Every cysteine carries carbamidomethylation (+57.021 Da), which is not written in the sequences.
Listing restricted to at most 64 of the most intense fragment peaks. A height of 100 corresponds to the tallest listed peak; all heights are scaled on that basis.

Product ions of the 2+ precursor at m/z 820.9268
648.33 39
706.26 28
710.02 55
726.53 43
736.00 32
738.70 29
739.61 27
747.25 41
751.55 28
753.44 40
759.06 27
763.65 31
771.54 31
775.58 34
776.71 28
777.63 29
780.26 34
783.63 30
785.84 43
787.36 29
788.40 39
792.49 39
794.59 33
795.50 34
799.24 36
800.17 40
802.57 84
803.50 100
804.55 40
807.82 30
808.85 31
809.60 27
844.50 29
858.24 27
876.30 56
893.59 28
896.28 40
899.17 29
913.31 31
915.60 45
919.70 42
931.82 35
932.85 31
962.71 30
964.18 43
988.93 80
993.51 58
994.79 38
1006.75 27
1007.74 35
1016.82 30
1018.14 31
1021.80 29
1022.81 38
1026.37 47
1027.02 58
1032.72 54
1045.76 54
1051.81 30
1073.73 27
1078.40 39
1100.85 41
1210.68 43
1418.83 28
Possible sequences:
#1 GFIIGCPVAYALGVGF (70%)
Measured neutral mass: 1639.839 Da
What each peak is: y7 (726.53), y10 (993.51), y12 (1210.68), b6 (648.33), b8 (844.50), b9 (915.60), b14 (1418.83)

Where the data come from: The sample analysed here came from Bacillus subtilis subsp. subtilis str. 168. Sample details: strain: 168 trp+; material: cells (intracellular proteins); extract: Arg-C digest; method: LTQ Orbitrap Elite, CID. For these spectra the fragmentation method was CID. Fragment tolerance: 0.5 m/z.